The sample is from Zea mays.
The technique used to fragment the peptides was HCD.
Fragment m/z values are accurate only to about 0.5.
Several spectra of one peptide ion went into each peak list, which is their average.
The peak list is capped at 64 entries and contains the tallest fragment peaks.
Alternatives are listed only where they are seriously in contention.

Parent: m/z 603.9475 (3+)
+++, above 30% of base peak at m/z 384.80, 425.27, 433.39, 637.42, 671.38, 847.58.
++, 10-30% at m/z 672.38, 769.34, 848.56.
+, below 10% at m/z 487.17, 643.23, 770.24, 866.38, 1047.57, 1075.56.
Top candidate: S[Phospho]GERGDSPPPLPDHLR
Conf.: uncertain
Also possible: SGERGDS[Phospho]PPPLPDHLR - outside chance
The peaks do not settle the modification site.
Fragment annotation, assuming the first: 425.27 y_3, 637.42 y_5, 847.58 y_7, 769.34 b_7, 866.38 b_8, 671.38 b_7-H3PO4, 384.80 b_8-H3PO4^2+, 433.39 b_9-H3PO4^2+, 1075.56 b_11-H3PO4, 672.38 b_7-H3PO4 isotope, 770.24 b_7 isotope, 848.56 y_7 isotope